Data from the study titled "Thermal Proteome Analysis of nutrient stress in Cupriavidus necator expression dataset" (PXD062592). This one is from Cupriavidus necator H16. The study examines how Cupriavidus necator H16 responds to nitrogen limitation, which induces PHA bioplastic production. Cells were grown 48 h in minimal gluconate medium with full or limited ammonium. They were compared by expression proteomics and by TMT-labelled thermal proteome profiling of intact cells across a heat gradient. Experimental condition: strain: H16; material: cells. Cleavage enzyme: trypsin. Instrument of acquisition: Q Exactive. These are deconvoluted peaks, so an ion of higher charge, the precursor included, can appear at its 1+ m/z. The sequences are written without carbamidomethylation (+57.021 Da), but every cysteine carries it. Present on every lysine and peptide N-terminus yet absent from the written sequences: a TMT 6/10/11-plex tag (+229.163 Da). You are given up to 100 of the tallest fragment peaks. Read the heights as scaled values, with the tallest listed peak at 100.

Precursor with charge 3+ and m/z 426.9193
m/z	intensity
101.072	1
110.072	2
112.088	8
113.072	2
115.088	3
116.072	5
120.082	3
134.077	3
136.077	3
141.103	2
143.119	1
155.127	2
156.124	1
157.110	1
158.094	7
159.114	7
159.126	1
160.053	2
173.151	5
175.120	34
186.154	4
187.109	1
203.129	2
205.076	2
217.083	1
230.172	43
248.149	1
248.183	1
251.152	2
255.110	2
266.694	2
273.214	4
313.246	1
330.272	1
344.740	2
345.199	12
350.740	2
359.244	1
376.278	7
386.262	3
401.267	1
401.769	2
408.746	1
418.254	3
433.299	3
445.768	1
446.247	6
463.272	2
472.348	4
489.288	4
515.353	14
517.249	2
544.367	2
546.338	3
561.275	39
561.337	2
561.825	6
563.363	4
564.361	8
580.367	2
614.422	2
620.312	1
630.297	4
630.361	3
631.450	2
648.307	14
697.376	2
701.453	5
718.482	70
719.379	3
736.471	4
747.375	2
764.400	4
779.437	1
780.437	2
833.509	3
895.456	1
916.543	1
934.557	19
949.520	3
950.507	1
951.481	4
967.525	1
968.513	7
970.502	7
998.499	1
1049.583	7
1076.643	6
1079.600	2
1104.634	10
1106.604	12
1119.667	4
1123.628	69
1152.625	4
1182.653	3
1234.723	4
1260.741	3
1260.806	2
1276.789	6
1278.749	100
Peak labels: 175.120 is y1 +R | 266.694 is y2++ +K | 631.450 is y3 +V | 718.482 is y4 +S | 833.509 is y5 +D | 934.557 is y6 +T | 345.199 is b1 +D | 446.247 is b2 +T | 561.275 is b3 +D | 648.307 is b4 +S | 747.375 is b5 +V | 1104.634 is b6 +K | 157.110 is y1-H2O | 158.094 is y1-NH3 | 515.353 is y2-NH3 | 614.422 is y3-NH3 | 701.453 is y4-NH3 | 350.740 is y4-H2O++ | 408.746 is y5-NH3++ | 916.543 is y6-H2O | 630.297 is b4-H2O | 418.254 is a2 | 620.312 is a4 | 719.379 is a5 | 1076.643 is a6 | 1278.749 is parent | 544.367 is internal SVK | 112.088 is R-NH3 immonium | 230.172 is cleaved tag
First choice: DTDSVKR
ID confidence: very high, 99%
Alternative assignments: none in contention
Theoretical neutral mass: 1277.7345 Da | Error: +1.2 ppm | Protein match: ABC transporter substrate-binding protein (H16_A1399, Q0KBT6) | Taxon: Cupriavidus necator | Peptide ends: one end was not made by the enzyme | Order taken from the database: none